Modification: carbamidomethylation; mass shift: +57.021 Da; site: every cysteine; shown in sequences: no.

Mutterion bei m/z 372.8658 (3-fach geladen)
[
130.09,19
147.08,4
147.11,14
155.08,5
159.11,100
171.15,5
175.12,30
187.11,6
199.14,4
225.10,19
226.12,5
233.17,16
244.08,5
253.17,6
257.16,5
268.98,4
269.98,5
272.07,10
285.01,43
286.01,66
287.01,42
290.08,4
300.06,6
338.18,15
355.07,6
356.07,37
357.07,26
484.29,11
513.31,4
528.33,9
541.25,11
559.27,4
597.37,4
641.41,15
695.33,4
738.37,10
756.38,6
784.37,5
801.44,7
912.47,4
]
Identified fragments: y1 +K = 147.11, y5 = 528.33, y6 +L = 641.41, y7 +C = 801.44, b2 +SV = 187.11, y1-NH3 = 130.09, y3-H2O = 257.16, y8-H2O = 912.47, a2 = 159.11, int PGA = 226.12, int ECLR = 559.27
First choice: SVECLRPGAK (prob. 0.99)
Chemical formula: C46H81N15O15S
Theoretical neutral mass: 1115.5757 Da
Precursor mass error: -0.1 ppm
Source protein: Complement factor I (CFI, A0A9L0RE17)
Observed mass: 1115.576 Da

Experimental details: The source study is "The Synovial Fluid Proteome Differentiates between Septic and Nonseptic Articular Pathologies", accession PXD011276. The biological source of the sample is Equus caballus. Recorded for this sample: material: synovial fluid; health: osteochondrosis; extract: ProteoMiner low-abundance protein enrichment, on-bead tryptic digest. Digest: trypsin. Instrument for these spectra: Q Exactive.